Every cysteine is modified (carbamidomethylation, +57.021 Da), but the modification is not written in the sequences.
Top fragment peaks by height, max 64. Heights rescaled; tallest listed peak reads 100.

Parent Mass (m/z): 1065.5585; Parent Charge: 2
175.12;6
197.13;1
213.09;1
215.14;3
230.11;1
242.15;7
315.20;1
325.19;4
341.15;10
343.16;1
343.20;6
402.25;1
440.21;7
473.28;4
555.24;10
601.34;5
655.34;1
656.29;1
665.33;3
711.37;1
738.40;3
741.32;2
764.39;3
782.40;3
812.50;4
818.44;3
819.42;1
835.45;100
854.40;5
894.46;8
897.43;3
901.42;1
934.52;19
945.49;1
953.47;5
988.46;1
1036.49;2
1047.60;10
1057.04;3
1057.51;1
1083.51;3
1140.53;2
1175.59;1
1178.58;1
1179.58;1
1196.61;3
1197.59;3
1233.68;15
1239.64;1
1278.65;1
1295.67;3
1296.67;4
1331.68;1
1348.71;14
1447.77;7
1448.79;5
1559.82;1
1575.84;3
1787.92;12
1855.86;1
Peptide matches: {"AGLTPDQVDWLVPHQANLR": 0.99}
Elemental formula: C95H148N28O28 | Theoretical neutral mass: 2129.1018 Da | Precursor mass error: +0.3 ppm | Matched intensity: 87% | Backbone bonds with an ion: 14 of 18 | From protein: Beta-ketoacyl-[acyl-carrier-protein] synthase III (fabH, A1B364) | Location: 237-255 | Stretches of unproven order: A1-L3, P5-D6, N17-L18
Assigned peaks:
835.45	y7
934.52	y8
1233.68	y10
1348.71	y11
1787.92	y15
341.15	int PDQ
1047.60	y9
555.24	int PDQVD
894.46	y15(2+)
440.21	int PDQV
1447.77	y12
242.15	b3
343.20	b4
175.12	y1
601.34	y5
325.19	b4-18
473.28	y4
1296.67	b12 M+1
1057.04	parent-17(2+)
1295.67	b12
897.43	b9
215.14	int LT
782.40	b8
1575.84	y13
1083.51	b10
1196.61	b11
665.33	b7-18
738.40	y6
764.39	b8-18
741.32	int PDQVDW
1179.58	b11-18 M+1
315.20	a4
402.25	y3
1178.58	b11-18
1331.68	y11-17
197.13	int VP
213.09	int PD
343.16	int DQV

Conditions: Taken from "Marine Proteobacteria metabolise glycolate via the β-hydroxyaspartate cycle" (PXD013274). The sample was taken from Paracoccus denitrificans PD1222. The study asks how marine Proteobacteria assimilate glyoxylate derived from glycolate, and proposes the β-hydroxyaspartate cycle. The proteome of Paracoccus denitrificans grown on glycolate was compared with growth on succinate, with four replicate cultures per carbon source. Conditions of this sample: strain: PD1222; material: cells; time: mid-exponential phase; extract: SDS lysate, tryptic peptides (SP3). Digestion protease: trypsin. Measured on Q Exactive.